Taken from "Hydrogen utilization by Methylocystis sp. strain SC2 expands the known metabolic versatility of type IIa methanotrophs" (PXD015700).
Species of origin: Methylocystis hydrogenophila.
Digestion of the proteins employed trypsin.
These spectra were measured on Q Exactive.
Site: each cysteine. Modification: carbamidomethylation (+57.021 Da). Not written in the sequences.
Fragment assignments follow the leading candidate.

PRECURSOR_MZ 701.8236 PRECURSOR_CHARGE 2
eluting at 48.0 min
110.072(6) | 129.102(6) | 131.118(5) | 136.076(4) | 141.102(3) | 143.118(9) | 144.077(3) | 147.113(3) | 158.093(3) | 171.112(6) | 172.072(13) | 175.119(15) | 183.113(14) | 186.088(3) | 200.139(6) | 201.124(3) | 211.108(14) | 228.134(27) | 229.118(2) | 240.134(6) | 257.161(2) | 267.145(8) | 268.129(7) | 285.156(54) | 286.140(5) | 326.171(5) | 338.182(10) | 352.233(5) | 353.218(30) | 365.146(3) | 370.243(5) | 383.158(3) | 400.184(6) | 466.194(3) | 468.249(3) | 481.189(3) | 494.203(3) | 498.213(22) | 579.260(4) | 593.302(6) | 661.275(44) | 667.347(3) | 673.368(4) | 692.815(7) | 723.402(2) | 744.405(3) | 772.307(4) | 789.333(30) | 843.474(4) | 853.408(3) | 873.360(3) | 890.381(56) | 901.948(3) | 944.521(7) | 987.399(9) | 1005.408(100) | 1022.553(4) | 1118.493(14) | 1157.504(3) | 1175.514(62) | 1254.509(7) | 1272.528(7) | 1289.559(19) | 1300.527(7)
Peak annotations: 175.119 (y1+); 338.182 (y2+); 498.213 (y3+); 661.275 (y4+); 789.333 (y5+); 890.381 (y6+); 1005.408 (y7+); 1118.493 (y8+); 1175.514 (y9+); 1289.559 (y10+); 228.134 (b2+); 285.156 (b3+); 158.093 (y1-NH3+); 481.189 (y3-NH3+); 772.307 (y5-NH3+); 873.360 (y6-NH3+); 987.399 (y7-H2O+); 494.203 (y7-H2O++); 1157.504 (y9-H2O+); 579.260 (y9-H2O++); 1272.528 (y10-NH3+); 211.108 (b2-NH3+); 267.145 (b3-H2O+); 268.129 (b3-NH3+); 200.139 (a2+); 257.161 (a3+); 692.815 (prec-H2O++); 143.118 (internal GL-CO); 144.077 (internal NG-CO); 171.112 (internal GL); 172.072 (internal NG); 201.124 (internal LD-CO); 229.118 (internal LD); 286.140 (internal GLD); 400.184 (internal NGLD); 136.076 (imm Y)
Top hit: INGLDTQYCYR (prob. 0.99)
Molecular formula: C60H91N17O20S | Monoisotopic mass: 1401.6347 Da | Intensity explained: 79% | Cleavages seen: 10 of 10 | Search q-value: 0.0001 | Residues the ladder does not order: none